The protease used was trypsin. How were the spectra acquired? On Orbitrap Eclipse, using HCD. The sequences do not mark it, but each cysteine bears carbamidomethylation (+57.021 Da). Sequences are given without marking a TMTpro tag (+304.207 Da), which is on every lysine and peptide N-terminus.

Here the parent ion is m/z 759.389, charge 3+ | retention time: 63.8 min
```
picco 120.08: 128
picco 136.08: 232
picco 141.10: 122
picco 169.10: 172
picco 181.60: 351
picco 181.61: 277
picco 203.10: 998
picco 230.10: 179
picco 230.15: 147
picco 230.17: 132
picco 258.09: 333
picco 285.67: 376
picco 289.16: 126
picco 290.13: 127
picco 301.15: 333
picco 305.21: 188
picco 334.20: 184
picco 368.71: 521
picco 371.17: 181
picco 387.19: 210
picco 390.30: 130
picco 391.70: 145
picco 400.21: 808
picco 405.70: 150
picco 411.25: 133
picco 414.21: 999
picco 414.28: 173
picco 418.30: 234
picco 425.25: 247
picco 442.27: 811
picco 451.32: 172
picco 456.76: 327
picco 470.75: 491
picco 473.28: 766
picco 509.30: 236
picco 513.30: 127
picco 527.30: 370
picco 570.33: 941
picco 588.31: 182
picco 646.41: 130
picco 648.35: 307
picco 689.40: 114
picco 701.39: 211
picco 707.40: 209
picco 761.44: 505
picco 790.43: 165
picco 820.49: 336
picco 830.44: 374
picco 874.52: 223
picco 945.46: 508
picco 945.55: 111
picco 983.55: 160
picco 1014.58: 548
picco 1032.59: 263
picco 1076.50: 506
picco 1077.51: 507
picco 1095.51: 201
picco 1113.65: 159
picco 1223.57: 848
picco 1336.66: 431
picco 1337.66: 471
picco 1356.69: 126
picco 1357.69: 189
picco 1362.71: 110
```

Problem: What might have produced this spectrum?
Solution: HQPCIIFMDEIDAIGGR
How sure: 0.99

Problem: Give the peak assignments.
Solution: 289.16 (y3); 473.28 (y5); 588.31 (y6); 701.39 (y7); 830.44 (y8); 945.46 (y9); 1076.50 (y10); 1223.57 (y11); 1336.66 (y12); 442.27 (b1); 570.33 (b2); 285.67 (b2^2); 334.20 (b3^2); 414.21 (b4^2); 470.75 (b5^2); 527.30 (b6^2); 405.70 (b4-NH3^2); 414.28 (a1); 230.10 (PC-CO internal); 258.09 (PC internal); 371.17 (PCI internal); 120.08 (immonium F); 305.21 (intact tag); 1077.51 (y10 isotope); 1337.66 (y12 isotope)

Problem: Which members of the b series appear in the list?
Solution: b1, b2, b3, b4, b5 and b6.

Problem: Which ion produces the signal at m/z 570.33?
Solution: Ion b2 is the peak at m/z 570.33: the first 2 residues (HQ), charge 1+.